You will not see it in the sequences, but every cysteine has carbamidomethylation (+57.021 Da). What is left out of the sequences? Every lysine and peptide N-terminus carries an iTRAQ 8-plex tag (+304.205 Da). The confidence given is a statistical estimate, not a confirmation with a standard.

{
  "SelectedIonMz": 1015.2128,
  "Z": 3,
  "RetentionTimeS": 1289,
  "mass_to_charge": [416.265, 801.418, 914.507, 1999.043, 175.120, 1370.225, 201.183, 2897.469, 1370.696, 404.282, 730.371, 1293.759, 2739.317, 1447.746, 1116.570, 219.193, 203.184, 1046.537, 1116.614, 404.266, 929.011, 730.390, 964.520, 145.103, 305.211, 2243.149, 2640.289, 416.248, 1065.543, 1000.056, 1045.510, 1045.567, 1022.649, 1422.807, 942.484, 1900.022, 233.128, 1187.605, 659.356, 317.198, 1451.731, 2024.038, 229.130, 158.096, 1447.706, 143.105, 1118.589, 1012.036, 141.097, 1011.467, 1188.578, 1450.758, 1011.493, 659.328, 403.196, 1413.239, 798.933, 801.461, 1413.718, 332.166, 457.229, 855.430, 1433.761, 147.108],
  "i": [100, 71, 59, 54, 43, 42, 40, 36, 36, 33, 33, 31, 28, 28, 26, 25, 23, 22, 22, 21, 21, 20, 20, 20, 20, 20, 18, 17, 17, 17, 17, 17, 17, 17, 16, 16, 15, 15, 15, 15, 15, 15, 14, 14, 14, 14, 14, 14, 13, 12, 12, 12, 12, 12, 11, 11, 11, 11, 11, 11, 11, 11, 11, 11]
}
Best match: VKADRDESSPYAAMLAAQDVAAR
Assignment confidence: near certain
Theoretical neutral mass: 3042.6018 Da
Mass error: +4.9 ppm
Cleavages seen: 15 of 22
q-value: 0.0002
Order not fixed by the main ion series: K2-D4, R5-D6, P10-Y11, Q18-D19
Peak assignments: {"y4": 416.265, "y8": 801.418, "y9": 914.507, "b13": 1999.043, "y1": 175.120, "b1": 404.282, "b6": 1293.759, "y14": 1447.746, "y11": 1116.570, "b11(2+)": 929.011, "y7": 730.390, "b12(2+)": 964.520, "tag ion": 305.211, "y22": 2640.289, "b14(2+)": 1065.543, "b13(2+)": 1000.056, "b4": 1022.649, "b7": 1422.807, "y12": 1187.605, "y6": 659.356, "y3": 317.198, "y2-NH3": 229.130, "y19(2+)": 1011.493, "int. PYAA": 403.196, "b9(2+)": 798.933}

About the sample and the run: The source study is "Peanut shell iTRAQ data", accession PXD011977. Sample origin: Arachis hypogaea. Conditions of this sample: run type: fraction series; material: shell; extract: high-pH reversed-phase peptide fraction; itraq channels: mixed treatment conditions. Protease for the digest: trypsin. Source instrument: TripleTOF 5600.